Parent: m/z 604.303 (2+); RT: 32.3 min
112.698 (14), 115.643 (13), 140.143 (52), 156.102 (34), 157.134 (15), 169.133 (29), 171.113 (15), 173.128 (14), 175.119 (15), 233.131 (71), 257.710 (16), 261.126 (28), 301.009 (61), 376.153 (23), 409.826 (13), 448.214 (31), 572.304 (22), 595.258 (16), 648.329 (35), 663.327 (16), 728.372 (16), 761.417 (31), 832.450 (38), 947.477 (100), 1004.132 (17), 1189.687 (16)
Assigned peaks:
y1+ 175.119
a2+ 233.131
b2+ 261.126
b3+ 376.153
y4+ 448.214
precursor-CH4SO++ 572.304
y5+ 648.329
y6+ 761.417
y7+ 832.450
y8+ 947.477
Candidate: M(ox)LDALK(lac)ASDR
Confidence: fairly confident, 90%
Theoretical neutral mass: 1206.5914 Da; Share of listed intensity explained: 53%; Residues the ladder does not order: M1-L2, A7-D9

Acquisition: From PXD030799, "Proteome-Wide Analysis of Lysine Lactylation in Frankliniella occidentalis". The sample derives from Frankliniella sp. BIOUG14947-G11. Survey of lysine lactylation across the proteome of the western flower thrips, a vector of plant viruses. Whole thrips proteins were digested and lactylated peptides were enriched with an anti-lactyllysine antibody; there are no experimental groups. Experimental condition: material: whole insect; extract: anti-lactyllysine immunoaffinity enrichment. Enzyme used for proteolysis: trypsin. Acquisition details: instrument Q Exactive HF, fragmentation HCD.